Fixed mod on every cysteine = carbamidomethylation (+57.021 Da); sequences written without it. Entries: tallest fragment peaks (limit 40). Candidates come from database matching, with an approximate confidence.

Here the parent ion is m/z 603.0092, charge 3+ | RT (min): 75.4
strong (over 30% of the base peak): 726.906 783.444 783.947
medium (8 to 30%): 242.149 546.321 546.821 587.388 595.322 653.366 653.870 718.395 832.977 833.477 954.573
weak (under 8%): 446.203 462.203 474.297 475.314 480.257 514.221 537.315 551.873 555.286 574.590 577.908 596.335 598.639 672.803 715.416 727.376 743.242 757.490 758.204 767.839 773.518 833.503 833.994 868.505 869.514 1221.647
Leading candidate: AAVLFVDHQS(-18.01)GLLSLVR (prob. 85%); something unlisted (prob. 15%)
PTMs: dehydration on S10
Error: -5.2 ppm
Matched intensity: 77%
Precursor neutral mass: 1806.006 Da
Ions assigned: 242.15: b3; 474.30: y4; 537.32: y10-H2O++; 546.32: y10++; 546.82: y10++ M+1; 587.39: y5; 595.32: y11-NH3++; 653.37: y12++; 718.40: y13-NH3++; 726.91: y13++; 757.49: y7; 783.44: y14++; 783.95: y14++ M+1; 832.98: y15++; 833.48: y15++ M+1; 868.51: y16++; 954.57: y9

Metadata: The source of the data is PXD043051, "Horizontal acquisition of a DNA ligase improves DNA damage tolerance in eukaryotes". Derived from Adineta vaga. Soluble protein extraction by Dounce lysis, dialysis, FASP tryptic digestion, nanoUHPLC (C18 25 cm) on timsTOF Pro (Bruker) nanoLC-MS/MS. Conditions of this sample: material: whole animal soluble protein extract. Protein cleavage by trypsin. Acquisition instrument: timsTOF Pro.